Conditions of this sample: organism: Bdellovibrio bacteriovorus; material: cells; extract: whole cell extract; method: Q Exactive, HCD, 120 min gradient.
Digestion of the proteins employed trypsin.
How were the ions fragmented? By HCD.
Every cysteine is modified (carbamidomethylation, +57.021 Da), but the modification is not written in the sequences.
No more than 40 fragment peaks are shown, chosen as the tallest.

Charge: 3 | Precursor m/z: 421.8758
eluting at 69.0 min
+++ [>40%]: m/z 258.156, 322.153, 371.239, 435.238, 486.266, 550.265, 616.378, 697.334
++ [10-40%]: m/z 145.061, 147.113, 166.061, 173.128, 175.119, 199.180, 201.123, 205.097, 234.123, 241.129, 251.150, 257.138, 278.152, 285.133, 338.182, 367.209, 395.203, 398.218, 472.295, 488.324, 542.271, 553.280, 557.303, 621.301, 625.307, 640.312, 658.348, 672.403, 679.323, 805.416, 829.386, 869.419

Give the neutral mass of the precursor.
Multiplying (m/z − 1.00728) by 3 gives a neutral mass of 1262.606 Da.

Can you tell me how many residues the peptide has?
It has 11 residues.

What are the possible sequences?
GSIHFTADLM(+15.99)R
Assignment confidence: high, 99%

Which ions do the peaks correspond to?
b(2)+ 145.061, y(1)+ 175.119, y(2)-CH4SO+ 258.156, y(2)+ 322.153, internal SIH 338.182, a(4)+ 367.209, y(3)-CH4SO+ 371.239, b(4)+ 395.203, internal IHF 398.218, y(3)+ 435.238, y(4)-CH4SO+ 486.266, b(5)+ 542.271, y(4)+ 550.265, y(5)-CH4SO+ 557.303, y(5)+ 621.301, b(6)-H2O+ 625.307, y(6)-CH4SO+ 658.348, y(7)-CH4SO+ 805.416, b(8)+ 829.386, y(7)+ 869.419

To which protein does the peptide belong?
Hypoxanthine phosphoribosyltransferase (B9G79_17670, A0A1Z3NCT1, Bdellovibrio bacteriovorus), residues 45 to 55 (other genes whose proteins hold it: 2).

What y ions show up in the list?
y1, y2, y3, y4, y5 and y7.

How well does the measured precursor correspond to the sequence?
-1.7 ppm, based on a calculated m/z of 421.8765.